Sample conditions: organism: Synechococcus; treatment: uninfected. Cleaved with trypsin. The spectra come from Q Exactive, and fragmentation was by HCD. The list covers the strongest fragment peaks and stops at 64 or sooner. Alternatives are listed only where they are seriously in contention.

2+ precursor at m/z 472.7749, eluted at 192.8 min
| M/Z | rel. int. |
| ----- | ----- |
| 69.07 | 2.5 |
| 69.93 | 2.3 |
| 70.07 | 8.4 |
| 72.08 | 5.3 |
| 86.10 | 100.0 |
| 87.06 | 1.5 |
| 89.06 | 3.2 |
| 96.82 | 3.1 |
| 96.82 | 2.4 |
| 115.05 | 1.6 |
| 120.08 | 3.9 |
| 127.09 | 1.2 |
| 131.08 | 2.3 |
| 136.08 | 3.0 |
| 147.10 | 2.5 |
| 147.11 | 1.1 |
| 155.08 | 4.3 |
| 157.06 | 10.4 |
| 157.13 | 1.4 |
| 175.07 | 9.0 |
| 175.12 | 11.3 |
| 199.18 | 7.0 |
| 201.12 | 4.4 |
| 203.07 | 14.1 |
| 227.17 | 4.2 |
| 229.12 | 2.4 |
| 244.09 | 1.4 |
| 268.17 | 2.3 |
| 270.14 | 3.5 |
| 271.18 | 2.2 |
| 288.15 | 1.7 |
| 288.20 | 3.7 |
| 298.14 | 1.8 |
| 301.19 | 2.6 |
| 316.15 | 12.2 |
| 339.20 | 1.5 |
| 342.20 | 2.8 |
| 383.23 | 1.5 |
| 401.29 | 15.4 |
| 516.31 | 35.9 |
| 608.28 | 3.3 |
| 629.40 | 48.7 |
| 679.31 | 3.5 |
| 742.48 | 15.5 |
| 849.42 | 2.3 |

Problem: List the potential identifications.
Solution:
#1 SDILDLLR (confidence 99%)

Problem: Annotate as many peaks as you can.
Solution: y1 at 175.12, y2 at 288.20, y3 at 401.29, y4 at 516.31, y5 at 629.40, y6 at 742.48, b2 at 203.07, b3 at 316.15, y2-NH3 at 271.18, b3-H2O at 298.14, a2 at 175.07, a3 at 288.15, internal-IL-CO at 199.18, internal-DI-CO at 201.12, internal-IL at 227.17, internal-DI at 229.12, internal-DIL at 342.20, imm(L/I) at 86.10